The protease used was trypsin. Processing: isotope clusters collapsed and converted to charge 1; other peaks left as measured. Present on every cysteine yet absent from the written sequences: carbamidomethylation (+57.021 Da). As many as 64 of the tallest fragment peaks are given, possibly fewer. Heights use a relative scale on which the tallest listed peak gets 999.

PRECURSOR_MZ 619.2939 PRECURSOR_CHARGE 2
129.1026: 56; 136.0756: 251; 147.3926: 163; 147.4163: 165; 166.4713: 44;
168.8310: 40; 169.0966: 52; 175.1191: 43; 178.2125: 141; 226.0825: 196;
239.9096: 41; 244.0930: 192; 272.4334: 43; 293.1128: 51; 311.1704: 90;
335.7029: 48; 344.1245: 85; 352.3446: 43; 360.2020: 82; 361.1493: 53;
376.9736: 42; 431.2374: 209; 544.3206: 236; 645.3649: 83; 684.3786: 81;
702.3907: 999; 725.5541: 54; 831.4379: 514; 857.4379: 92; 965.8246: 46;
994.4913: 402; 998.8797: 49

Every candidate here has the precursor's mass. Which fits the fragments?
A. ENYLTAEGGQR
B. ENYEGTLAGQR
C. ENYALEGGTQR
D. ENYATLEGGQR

Which one? B, ENYEGTLAGQR. Count the b and y ions that match: 5 for A, 9 for B, 4 for C and 5 for D.

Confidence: 99%
Assigned peaks: imm(Y) at 136.0756, y1 at 175.1191, b2-H2O at 226.0825, b2 at 244.0930, internal YE at 293.1128, y3 at 360.2020, y4 at 431.2374, y5 at 544.3206, y6 at 645.3649, y7-H2O at 684.3786, y7 at 702.3907, y8 at 831.4379, y9 at 994.4913